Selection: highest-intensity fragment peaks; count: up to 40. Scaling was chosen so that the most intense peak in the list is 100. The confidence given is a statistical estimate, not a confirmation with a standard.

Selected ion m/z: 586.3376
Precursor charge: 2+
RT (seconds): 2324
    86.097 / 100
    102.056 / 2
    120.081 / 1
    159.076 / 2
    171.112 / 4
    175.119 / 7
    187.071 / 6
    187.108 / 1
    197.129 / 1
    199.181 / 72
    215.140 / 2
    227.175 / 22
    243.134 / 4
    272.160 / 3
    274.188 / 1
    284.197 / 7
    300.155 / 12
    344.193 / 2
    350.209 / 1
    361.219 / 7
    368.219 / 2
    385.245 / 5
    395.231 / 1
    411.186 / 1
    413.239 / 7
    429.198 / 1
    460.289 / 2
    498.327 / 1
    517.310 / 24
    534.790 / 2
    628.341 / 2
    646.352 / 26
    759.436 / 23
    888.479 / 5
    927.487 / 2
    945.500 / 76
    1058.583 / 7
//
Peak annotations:
- immonium L/I, 86.097
- y9, 945.500
- a2, 199.181
- y6, 646.352
- y5, 517.310
- y7, 759.436
- b2, 227.175
- internal-LGE, 300.155
- y1, 175.119
- y10, 1058.583
- b3, 284.197
- b4, 413.239
- y3, 361.219
- internal-GE, 187.071
- a4, 385.245
- y8, 888.479
- internal-EI, 243.134
- internal-LG, 171.112
- y9-H2O, 927.487
- internal-EI-CO, 215.140
- immonium E, 102.056
- y4, 460.289
- internal-GE-CO, 159.076
- y6-H2O, 628.341
- y3-NH3, 344.193
- y2, 274.188
- internal-GEIE, 429.198
- b4-H2O, 395.231
- internal-VS, 187.108
Best candidate: LLGEIEGVSVR
Certainty: very high, 99%
Also possible: n/a
Modifications: none | Elemental formula: C51H90N14O17 | Precursor error: -0.2 ppm | Share of listed intensity explained: 97% | Precursor neutral mass: 1170.661 Da

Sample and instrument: The sample material stems from Myxococcus xanthus DK 1622. The sample: strain: DK1622 derivative. Proteins were digested with trypsin. The spectra were recorded on Q Exactive.